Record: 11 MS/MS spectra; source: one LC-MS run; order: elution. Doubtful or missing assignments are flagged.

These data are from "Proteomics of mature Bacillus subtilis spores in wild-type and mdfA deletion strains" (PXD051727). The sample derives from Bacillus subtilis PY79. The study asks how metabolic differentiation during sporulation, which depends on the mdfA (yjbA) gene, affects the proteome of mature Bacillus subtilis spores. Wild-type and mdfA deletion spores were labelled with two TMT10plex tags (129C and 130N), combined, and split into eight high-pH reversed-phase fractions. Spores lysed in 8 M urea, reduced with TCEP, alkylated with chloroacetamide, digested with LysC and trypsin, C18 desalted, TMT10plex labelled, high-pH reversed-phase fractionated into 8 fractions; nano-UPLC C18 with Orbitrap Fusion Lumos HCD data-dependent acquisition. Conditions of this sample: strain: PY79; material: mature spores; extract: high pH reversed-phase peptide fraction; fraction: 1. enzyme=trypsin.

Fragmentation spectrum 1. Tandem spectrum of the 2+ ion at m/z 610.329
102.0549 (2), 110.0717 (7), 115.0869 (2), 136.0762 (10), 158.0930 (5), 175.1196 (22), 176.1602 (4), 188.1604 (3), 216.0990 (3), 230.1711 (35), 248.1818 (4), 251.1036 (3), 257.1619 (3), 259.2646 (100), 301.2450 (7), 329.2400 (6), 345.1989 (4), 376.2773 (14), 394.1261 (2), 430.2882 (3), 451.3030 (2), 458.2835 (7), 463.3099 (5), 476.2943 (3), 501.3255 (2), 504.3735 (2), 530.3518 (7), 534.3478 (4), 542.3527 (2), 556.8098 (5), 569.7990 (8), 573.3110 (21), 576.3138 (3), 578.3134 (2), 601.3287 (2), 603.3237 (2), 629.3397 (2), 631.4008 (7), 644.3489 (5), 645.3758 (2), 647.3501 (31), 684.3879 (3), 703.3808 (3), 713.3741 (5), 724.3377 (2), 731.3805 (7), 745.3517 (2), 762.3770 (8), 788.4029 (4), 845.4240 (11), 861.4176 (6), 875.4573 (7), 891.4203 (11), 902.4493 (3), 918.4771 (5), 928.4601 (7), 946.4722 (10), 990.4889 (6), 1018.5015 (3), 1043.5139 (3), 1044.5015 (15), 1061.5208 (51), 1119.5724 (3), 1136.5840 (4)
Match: [TMT6plex]-VEN[Deamidated]ASGGTVR
Posterior probability: 99%
Competing matches: none found
PTMs: a TMT 6/10/11-plex tag on the N-terminus and deamidation on N3 | Formula: C47[13C]4H87N14[15N]O19 | Species: Bacillus subtilis
Fragment ions: 102.0549 is imm(E); 158.0930 is y(1)-NH3; 175.1196 is y(1); 216.0990 is internal-ASG; 230.1711 is whole tag; 257.1619 is y(2)-NH3; 301.2450 is a(1); 329.2400 is b(1); 430.2882 is a(2); 458.2835 is b(2); 573.3110 is b(3); 576.3138 is y(6); 601.3287 is precursor-H2O^2; 629.3397 is y(7)-H2O; 644.3489 is b(4); 647.3501 is y(7); 703.3808 is a(5); 713.3741 is b(5)-H2O; 731.3805 is b(5); 745.3517 is y(8)-NH3; 762.3770 is y(8); 788.4029 is b(6); 845.4240 is b(7); 891.4203 is y(9); 918.4771 is a(8); 928.4601 is b(8)-H2O; 946.4722 is b(8)

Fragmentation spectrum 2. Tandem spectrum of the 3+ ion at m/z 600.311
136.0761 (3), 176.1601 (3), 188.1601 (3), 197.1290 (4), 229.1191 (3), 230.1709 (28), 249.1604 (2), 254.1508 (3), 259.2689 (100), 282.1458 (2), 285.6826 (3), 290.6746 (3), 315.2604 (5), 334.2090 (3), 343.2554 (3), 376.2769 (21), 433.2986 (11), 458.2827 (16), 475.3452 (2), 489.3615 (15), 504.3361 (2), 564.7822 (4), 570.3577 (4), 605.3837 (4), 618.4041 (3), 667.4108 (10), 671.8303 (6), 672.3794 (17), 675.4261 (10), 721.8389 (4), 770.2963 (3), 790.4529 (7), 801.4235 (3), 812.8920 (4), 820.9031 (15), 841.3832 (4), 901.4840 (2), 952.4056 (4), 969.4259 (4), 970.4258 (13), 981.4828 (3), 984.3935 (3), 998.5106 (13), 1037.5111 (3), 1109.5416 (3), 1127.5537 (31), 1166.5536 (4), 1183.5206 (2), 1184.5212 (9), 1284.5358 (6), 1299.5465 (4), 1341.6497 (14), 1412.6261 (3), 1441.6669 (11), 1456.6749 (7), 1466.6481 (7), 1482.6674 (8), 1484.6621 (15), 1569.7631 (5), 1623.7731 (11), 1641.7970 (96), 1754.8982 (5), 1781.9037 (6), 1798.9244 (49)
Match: [TMT6plex]-IDVDENQETAGK[TMT6plex] with a sodium ion in place of a proton (+21.982 Da) (unlocalised)
Posterior probability: 90%
Competing matches: none found
Species: Bacillus subtilis
Fragment ions: 230.1709 is whole tag; 315.2604 is a(1); 343.2554 is b(1); 376.2769 is y(1); 433.2986 is y(2); 458.2827 is b(2); 504.3361 is y(3); 605.3837 is y(4); 672.3794 is b(4); 801.4235 is b(5); 981.4828 is y(7)-NH3; 998.5106 is y(7); 1109.5416 is y(8)-H2O; 1127.5537 is y(8); 1341.6497 is y(10); 1456.6749 is y(11); 1798.9244 is precursor

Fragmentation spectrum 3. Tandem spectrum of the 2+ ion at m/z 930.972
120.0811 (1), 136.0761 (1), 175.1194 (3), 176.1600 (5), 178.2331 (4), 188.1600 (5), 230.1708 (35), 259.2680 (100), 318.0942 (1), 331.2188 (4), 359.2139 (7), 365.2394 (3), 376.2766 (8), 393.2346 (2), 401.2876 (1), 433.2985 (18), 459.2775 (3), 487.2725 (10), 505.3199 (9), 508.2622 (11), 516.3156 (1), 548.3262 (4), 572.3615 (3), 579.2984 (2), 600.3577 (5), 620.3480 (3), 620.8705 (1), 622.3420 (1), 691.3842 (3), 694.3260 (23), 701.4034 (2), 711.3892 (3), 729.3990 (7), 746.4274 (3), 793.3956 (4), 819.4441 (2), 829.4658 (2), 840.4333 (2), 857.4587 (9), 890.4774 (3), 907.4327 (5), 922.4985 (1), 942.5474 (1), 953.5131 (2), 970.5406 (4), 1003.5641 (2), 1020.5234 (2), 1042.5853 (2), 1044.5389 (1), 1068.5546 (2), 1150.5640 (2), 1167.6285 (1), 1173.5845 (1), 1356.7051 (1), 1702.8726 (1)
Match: [TMT6plex]-YDADVNLEYN[Deamidated]GK[TMT6plex] at M+1
Posterior probability: 85%
Competing matches: none found
PTMs: a TMT 6/10/11-plex tag on the N-terminus, deamidation on N10 and a TMT 6/10/11-plex tag on K12 | Formula: C77[13C]8H128N16[15N]2O28 | Species: Bacillus subtilis
Fragment ions: 136.0761 is imm(Y); 230.1708 is whole tag; 365.2394 is a(1); 376.2766 is y(1); 393.2346 is b(1); 433.2985 is y(2); 508.2622 is b(2); 548.3262 is y(3); 579.2984 is b(3); 694.3260 is b(4); 711.3892 is y(4); 793.3956 is b(5); 840.4333 is y(5); 907.4327 is b(6); 953.5131 is y(6); 1020.5234 is b(7)

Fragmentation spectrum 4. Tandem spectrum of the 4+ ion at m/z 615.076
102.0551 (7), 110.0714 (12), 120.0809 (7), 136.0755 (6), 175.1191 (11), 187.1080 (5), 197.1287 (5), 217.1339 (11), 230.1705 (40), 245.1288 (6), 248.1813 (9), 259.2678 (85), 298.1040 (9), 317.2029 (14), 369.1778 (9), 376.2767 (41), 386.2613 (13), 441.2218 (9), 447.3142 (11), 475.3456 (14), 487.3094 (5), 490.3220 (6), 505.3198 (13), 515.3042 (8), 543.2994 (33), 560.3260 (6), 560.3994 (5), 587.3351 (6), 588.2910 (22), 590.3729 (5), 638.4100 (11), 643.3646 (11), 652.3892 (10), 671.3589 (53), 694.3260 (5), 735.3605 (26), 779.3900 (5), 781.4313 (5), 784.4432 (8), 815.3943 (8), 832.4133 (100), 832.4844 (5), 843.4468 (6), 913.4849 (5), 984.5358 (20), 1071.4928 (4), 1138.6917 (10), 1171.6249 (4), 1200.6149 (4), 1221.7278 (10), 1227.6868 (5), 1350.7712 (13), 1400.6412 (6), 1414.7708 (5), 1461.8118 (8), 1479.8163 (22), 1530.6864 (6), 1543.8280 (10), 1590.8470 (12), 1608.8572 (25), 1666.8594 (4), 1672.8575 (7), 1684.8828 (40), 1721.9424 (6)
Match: [TMT6plex]-SPEQIEEEM[Oxidation]K[TMT6plex]EFEK[TMT6plex] at M+1
Posterior probability: 99%
Competing matches: none found
PTMs: a TMT 6/10/11-plex tag on the N-terminus, oxidation on M9, a TMT 6/10/11-plex tag on K10 and a TMT 6/10/11-plex tag on K14 | Formula: C99[13C]12H177N20[15N]3O36S | Species: Bacillus subtilis
Fragment ions: 102.0551 is imm(E); 120.0809 is imm(F); 230.1705 is whole tag; 317.2029 is b(1); 376.2767 is y(1); 386.2613 is a(2); 487.3094 is y(2)-H2O; 505.3198 is y(2); 515.3042 is a(3); 543.2994 is b(3); 643.3646 is y(6)^2; 652.3892 is y(3); 671.3589 is b(4); 781.4313 is y(4); 784.4432 is b(5); 913.4849 is b(6); 1138.6917 is y(5); 1221.7278 is y(6)-CH4SO; 1350.7712 is y(7)-CH4SO; 1414.7708 is y(7); 1479.8163 is y(8)-CH4SO; 1608.8572 is y(9)-CH4SO; 1672.8575 is y(9); 1721.9424 is y(10)-CH4SO

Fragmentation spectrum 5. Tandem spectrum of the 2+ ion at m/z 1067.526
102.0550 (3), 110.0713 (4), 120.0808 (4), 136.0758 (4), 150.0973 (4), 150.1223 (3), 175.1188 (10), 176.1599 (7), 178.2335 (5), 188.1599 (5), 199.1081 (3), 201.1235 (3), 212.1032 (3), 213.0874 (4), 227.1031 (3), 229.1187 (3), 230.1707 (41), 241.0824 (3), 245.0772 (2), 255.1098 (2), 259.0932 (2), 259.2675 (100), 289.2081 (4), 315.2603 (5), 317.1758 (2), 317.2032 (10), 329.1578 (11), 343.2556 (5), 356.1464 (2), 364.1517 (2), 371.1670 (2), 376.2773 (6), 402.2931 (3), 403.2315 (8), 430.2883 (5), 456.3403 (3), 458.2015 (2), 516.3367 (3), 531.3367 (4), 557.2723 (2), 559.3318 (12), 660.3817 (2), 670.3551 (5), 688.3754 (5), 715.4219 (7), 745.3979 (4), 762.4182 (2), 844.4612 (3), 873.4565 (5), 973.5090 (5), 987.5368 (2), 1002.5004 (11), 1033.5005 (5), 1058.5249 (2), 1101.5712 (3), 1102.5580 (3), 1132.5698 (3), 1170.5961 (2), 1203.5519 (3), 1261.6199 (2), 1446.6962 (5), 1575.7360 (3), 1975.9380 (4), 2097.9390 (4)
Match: [TMT6plex]-SLEEGQEVSFEIVEGN[Ammonia-loss]R
Posterior probability: 75%
Competing matches: none found
Fragment ions: 102.0550 is imm(E); 120.0808 is imm(F); 175.1188 is y(1); 230.1707 is whole tag; 255.1098 is y(2)-NH3; 289.2081 is a(1); 317.2032 is b(1); 329.1578 is y(3); 364.1517 is internal-SFE; 402.2931 is a(2); 430.2883 is b(2); 458.2015 is y(4); 531.3367 is a(3); 557.2723 is y(5); 559.3318 is b(3); 660.3817 is a(4); 670.3551 is y(6); 688.3754 is b(4); 745.3979 is b(5); 873.4565 is b(6); 1002.5004 is b(7); 1033.5005 is y(9); 1058.5249 is precursor-H2O^2; 1101.5712 is b(8); 1132.5698 is y(10); 1170.5961 is b(9)-H2O; 1261.6199 is y(11); 1446.6962 is y(13); 1575.7360 is y(14)

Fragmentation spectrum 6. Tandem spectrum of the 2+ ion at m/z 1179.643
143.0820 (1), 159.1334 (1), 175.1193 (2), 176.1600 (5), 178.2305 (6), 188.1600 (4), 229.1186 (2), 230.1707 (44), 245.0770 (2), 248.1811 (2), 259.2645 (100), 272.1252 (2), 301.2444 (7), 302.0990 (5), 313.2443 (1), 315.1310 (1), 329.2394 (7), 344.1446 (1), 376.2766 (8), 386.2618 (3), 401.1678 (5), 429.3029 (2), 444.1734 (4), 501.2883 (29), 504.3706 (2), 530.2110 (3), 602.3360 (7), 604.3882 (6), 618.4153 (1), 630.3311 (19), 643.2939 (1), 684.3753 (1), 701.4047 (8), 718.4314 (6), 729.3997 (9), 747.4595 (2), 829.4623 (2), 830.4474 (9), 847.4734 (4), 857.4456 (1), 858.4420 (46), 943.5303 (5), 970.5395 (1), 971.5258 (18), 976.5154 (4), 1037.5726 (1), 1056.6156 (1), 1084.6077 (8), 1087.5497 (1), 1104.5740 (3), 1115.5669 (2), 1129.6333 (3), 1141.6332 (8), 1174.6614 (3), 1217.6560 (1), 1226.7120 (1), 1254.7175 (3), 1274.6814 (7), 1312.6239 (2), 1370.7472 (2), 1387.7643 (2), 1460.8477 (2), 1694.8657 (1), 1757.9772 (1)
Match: [TMT6plex]-VGDEVEIIGLQEENK[Succinyl]K[TMT6plex]
Posterior probability: 90%
Competing matches: none found
PTMs: a TMT 6/10/11-plex tag on the N-terminus, succinylation on K15 and a TMT 6/10/11-plex tag on K16 | Formula: C97[13C]8H174N22[15N]2O36 | Species: Bacillus subtilis
Fragment ions: 229.1186 is internal-EV; 230.1707 is whole tag; 245.0770 is internal-DE; 301.2444 is a(1); 302.0990 is internal-GDE; 329.2394 is b(1); 344.1446 is internal-DEV; 376.2766 is y(1); 386.2618 is b(2); 401.1678 is internal-GDEV; 501.2883 is b(3); 602.3360 is a(4); 604.3882 is y(2); 630.3311 is b(4); 701.4047 is y(3)-NH3; 718.4314 is y(3); 729.3997 is b(5); 829.4623 is y(4)-H2O; 830.4474 is y(4)-NH3; 847.4734 is y(4); 858.4420 is b(6); 943.5303 is a(7); 971.5258 is b(7); 976.5154 is y(5); 1056.6156 is a(8); 1084.6077 is b(8); 1087.5497 is y(6)-NH3; 1104.5740 is y(6); 1141.6332 is b(9); 1217.6560 is y(7); 1254.7175 is b(10); 1274.6814 is y(8); 1370.7472 is y(9)-NH3; 1387.7643 is y(9)

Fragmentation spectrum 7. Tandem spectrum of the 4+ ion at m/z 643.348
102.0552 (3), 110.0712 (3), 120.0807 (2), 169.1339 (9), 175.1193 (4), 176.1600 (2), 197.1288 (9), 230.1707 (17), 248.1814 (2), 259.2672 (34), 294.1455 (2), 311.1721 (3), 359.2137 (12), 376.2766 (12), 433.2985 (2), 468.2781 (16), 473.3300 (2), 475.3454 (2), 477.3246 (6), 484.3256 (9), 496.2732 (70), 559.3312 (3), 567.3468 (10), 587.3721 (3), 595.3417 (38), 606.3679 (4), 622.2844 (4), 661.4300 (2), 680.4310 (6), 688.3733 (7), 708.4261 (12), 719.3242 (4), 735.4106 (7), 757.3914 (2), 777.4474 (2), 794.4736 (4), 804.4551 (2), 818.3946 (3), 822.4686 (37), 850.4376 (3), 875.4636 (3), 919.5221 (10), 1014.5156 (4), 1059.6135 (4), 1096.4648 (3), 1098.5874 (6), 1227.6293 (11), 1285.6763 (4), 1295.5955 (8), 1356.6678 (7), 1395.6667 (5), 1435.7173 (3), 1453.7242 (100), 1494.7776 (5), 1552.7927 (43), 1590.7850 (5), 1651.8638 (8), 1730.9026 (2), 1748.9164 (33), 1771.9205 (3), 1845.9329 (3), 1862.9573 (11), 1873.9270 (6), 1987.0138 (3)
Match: [TMT6plex]-EHVINPVVPEELIDEETK[TMT6plex] and a sodium ion in place of a proton (+21.982 Da), position not fixed by the fragments
Posterior probability: 90%
Competing matches: none found
Species: Bacillus subtilis
Fragment ions: 102.0552 is imm(E); 110.0712 is imm(H); 169.1339 is internal-PV-CO; 197.1288 is internal-PV; 230.1707 is whole tag; 311.1721 is internal-NPV; 359.2137 is b(1); 376.2766 is y(1); 468.2781 is a(2); 477.3246 is y(2); 496.2732 is b(2); 559.3312 is b(8)^2; 567.3468 is a(3); 595.3417 is b(3); 606.3679 is y(3); 680.4310 is a(4); 708.4261 is b(4); 719.3242 is internal-PEELID[Cation:Na]; 735.4106 is y(4); 794.4736 is a(5); 804.4551 is b(5)-H2O; 822.4686 is b(5); 919.5221 is b(6); 1098.5874 is y(7); 1227.6293 is y(8); 1356.6678 is y(9); 1435.7173 is y(10)-H2O; 1453.7242 is y(10); 1552.7927 is y(11); 1651.8638 is y(12); 1730.9026 is y(13)-H2O; 1748.9164 is y(13); 1845.9329 is y(14)-NH3; 1862.9573 is y(14)

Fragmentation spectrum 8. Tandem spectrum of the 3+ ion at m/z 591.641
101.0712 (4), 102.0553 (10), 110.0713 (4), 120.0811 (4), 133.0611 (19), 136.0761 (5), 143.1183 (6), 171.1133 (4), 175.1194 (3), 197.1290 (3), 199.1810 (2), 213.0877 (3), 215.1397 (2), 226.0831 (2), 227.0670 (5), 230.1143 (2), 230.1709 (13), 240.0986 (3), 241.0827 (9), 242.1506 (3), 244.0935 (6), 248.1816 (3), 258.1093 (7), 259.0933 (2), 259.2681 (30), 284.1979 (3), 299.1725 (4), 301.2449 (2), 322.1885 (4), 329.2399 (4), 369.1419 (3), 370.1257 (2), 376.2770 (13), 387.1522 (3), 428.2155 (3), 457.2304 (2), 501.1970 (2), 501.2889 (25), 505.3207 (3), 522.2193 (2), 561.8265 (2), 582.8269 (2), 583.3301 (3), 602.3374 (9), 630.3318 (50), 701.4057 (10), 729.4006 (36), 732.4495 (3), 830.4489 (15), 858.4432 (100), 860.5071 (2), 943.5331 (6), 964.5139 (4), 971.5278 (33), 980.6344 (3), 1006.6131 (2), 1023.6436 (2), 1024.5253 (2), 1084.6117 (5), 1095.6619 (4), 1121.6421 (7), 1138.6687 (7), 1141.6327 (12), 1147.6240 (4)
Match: [TMT6plex]-VGDEVEIIGLQEEN
Posterior probability: 99%
Competing matches: none found
PTMs: a TMT 6/10/11-plex tag on the N-terminus | Formula: C73[13C]4H126N17[15N]O29 | Species: Bacillus subtilis
Fragment ions: 101.0712 is imm(Q); 102.0553 is imm(E); 133.0611 is y(1); 143.1183 is internal-IG-CO; 171.1133 is internal-IG; 230.1143 is internal-QE-CO; 230.1709 is whole tag; 240.0986 is internal-QE-H2O; 241.0827 is internal-EE-H2O; 242.1506 is internal-LQ; 244.0935 is y(2)-H2O; 258.1093 is internal-QE; 259.0933 is internal-EE; 284.1979 is internal-IIG; 299.1725 is internal-GLQ; 301.2449 is a(1); 329.2399 is b(1); 369.1419 is internal-QEE-H2O; 387.1522 is internal-QEE; 428.2155 is internal-GLQE; 501.1970 is y(4)-H2O; 501.2889 is b(3); 602.3374 is a(4); 630.3318 is b(4); 701.4057 is a(5); 729.4006 is b(5); 830.4489 is a(6); 858.4432 is b(6); 943.5331 is a(7); 971.5278 is b(7); 1084.6117 is b(8); 1141.6327 is b(9)

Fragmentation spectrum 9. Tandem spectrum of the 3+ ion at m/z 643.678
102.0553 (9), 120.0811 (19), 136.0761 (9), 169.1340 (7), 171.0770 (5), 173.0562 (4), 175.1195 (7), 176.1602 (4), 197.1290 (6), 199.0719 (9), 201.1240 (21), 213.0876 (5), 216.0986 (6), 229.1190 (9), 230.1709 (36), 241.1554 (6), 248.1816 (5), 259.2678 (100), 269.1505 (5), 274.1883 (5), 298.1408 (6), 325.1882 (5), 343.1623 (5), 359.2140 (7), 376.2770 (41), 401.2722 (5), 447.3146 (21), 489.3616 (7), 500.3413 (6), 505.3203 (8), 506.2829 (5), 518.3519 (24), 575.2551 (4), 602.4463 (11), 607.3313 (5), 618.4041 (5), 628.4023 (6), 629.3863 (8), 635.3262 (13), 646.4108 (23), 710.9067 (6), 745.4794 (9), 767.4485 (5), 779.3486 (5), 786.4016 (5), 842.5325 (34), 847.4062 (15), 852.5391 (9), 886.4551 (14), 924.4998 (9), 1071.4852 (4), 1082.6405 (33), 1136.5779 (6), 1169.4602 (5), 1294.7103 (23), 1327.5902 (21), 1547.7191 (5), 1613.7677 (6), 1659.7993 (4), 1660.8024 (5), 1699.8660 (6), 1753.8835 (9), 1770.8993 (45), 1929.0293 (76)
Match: [TMT6plex]-EFEPDTELDLLK[TMT6plex] + a sodium ion in place of a proton (+21.982 Da) (site open)
Posterior probability: 90%
Competing matches: none found
Species: Bacillus subtilis
Fragment ions: 102.0553 is imm(E); 120.0811 is imm(F); 230.1709 is whole tag; 359.2140 is b(1); 376.2770 is y(1); 489.3616 is y(2); 506.2829 is b(2); 602.4463 is y(3); 607.3313 is a(3); 635.3262 is b(3); 847.4062 is b(5); 1082.6405 is y(7); 1294.7103 is y(9); 1327.5902 is b(9); 1929.0293 is precursor

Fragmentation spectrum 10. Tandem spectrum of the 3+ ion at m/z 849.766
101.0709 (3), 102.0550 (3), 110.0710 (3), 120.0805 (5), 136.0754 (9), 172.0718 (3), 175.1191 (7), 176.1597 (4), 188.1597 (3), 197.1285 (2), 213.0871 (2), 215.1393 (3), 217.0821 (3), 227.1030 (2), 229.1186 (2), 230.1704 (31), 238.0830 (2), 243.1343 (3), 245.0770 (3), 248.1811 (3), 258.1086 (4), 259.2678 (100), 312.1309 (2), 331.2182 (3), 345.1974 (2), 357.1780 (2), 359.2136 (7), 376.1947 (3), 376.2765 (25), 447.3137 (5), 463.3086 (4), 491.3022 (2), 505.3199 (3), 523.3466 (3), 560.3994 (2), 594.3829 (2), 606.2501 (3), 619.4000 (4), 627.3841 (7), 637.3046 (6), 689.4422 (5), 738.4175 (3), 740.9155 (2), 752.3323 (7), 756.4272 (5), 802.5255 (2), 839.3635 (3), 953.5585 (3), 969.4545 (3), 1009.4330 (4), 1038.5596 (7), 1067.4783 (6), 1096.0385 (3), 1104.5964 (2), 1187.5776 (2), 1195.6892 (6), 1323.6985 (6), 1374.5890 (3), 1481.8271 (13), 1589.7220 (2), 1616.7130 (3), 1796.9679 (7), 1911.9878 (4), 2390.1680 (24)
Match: [TMT6plex]-EYDDSIDLGDIEALQGVSK[TMT6plex] + a sodium ion in place of a proton (+21.982 Da) (site open)
Posterior probability: 90%
Competing matches: none found
Species: Bacillus subtilis
Fragment ions: 101.0709 is imm(Q); 102.0550 is imm(E); 136.0754 is imm(Y); 230.1704 is whole tag; 331.2182 is a(1); 359.2136 is b(1); 376.2765 is y(1); 463.3086 is y(2); 619.4000 is y(4); 637.3046 is b(3); 740.9155 is y(12)^2; 752.3323 is b(4); 839.3635 is b(5); 1067.4783 is b(7); 1374.5890 is b(10); 1616.7130 is b(12)

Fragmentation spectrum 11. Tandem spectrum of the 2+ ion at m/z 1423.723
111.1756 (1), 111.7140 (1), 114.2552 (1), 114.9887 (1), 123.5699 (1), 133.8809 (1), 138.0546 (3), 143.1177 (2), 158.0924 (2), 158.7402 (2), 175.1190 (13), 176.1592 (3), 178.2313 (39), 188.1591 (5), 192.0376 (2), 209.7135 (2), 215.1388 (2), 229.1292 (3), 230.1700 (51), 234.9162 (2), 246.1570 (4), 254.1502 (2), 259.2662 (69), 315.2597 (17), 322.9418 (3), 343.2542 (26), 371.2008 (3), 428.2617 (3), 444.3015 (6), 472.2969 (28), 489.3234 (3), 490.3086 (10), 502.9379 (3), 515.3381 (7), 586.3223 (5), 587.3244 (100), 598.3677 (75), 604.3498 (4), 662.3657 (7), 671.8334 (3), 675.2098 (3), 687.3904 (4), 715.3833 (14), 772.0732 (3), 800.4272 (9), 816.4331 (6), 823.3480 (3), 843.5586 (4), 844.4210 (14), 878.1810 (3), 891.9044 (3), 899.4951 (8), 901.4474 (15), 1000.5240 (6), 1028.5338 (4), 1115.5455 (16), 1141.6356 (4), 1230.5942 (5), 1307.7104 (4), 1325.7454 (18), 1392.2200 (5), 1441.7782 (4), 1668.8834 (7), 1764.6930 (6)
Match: [TMT6plex]-IEN[Deamidated]QEGVDNIDAILEVSDGLM[Oxidation]VAR
Posterior probability: 90%
Competing matches: none found
PTMs: a TMT 6/10/11-plex tag on the N-terminus, deamidation on N3 and oxidation on M21 | Formula: C117[13C]4H201N30[15N]O45S | Species: Bacillus subtilis
Fragment ions: 158.0924 is y(1)-NH3; 175.1190 is y(1); 229.1292 is y(2)-NH3; 230.1700 is whole tag; 246.1570 is y(2); 315.2597 is a(1); 343.2542 is b(1); 428.2617 is y(4)-CH4SO; 444.3015 is a(2); 472.2969 is b(2); 587.3244 is b(3); 598.3677 is y(6)-CH4SO; 662.3657 is y(6); 687.3904 is a(4); 715.3833 is b(4); 800.4272 is y(15)-H2O^2; 816.4331 is a(5); 844.4210 is b(5); 899.4951 is y(9)-CH4SO; 901.4474 is b(6); 1000.5240 is b(7); 1028.5338 is y(10)-CH4SO; 1115.5455 is b(8); 1325.7454 is y(13)-CH4SO